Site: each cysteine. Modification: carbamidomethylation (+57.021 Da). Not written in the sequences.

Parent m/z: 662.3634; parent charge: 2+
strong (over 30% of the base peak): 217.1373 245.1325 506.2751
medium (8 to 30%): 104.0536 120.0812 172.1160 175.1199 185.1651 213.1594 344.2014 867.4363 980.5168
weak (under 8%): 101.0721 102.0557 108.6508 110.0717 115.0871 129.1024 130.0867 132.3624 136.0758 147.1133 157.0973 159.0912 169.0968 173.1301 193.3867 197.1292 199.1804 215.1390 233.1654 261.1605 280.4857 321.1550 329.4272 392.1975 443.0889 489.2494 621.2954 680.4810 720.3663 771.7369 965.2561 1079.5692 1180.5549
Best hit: MLVLFVDPAYR
ID confidence: 99%
Modified residues: none; Theoretical neutral mass: 1322.7057 Da; Intensity explained: 85%; Backbone bonds with an ion: 7 of 10
Peak assignments: y1 = 175.1199 | y4 = 506.2751 | y5 = 621.2954 | y6 = 720.3663 | y7 = 867.4363 | y8 = 980.5168 | y9 = 1079.5692 | b2 = 245.1325 | b3 = 344.2014 | y2-NH3 = 321.1550 | y3-NH3 = 392.1975 | y4-NH3 = 489.2494 | a2 = 217.1373 | int PA = 169.0968 | int LV-CO = 185.1651 | int LV = 213.1594 | int LF-CO = 233.1654 | int LF = 261.1605 | imm(M) = 104.0536 | imm(F) = 120.0812 | imm(Y) = 136.0758

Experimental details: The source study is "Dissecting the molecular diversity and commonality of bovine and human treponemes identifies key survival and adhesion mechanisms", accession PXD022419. Conditions of this sample: material: cell pellet. enzyme=trypsin. Recorded on Q Exactive.